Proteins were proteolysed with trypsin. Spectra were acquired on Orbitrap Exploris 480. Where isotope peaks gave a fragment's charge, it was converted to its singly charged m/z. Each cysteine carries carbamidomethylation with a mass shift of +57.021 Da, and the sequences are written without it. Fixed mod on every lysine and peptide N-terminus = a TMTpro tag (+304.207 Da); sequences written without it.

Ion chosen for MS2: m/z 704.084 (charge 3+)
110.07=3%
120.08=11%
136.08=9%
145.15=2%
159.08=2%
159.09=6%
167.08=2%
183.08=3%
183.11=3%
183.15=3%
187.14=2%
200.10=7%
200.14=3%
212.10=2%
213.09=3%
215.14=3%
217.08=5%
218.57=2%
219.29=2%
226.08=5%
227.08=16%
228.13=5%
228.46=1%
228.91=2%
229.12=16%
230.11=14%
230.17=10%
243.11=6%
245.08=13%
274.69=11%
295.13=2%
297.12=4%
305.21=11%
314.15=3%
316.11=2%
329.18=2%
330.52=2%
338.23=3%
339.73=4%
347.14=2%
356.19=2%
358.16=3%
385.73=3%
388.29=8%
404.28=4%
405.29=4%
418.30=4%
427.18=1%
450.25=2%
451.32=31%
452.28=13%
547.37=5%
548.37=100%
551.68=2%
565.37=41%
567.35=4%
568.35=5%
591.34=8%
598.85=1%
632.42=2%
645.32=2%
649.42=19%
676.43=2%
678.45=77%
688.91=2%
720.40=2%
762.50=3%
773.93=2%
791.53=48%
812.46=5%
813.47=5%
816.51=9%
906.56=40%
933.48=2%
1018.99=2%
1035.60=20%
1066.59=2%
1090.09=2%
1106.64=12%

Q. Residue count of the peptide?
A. 13 residues long.

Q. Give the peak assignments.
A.
- 120.08: imm. F
- 187.14: int(LT-CO)
- 200.10: int(AQ)
- 200.14: int(NL-CO)
- 215.14: int(LT)
- 217.08: int(DE-CO)
- 228.13: int(NL)
- 229.12: int(ID)
- 243.11: int(QN)
- 245.08: int(DE)
- 274.69: y2++
- 305.21: intact tag
- 314.15: int(AQN)
- 316.11: int(DEA)
- 356.19: int(QNL)
- 358.16: int(IDE)
- 451.32: y1
- 452.28: b1
- 548.37: y2
- 565.37: b2
- 649.42: y3
- 678.45: b3
- 762.50: y4
- 791.53: b4
- 906.56: b5
- 1035.60: b6
- 1106.64: b7

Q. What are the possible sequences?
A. FLIIDEAQNLTPK
P(correct): 99%
Other possibilities: -

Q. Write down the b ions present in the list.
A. b1, b2, b3, b4, b5, b6 and b7.

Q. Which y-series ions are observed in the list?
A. y1, y2, y3 and y4.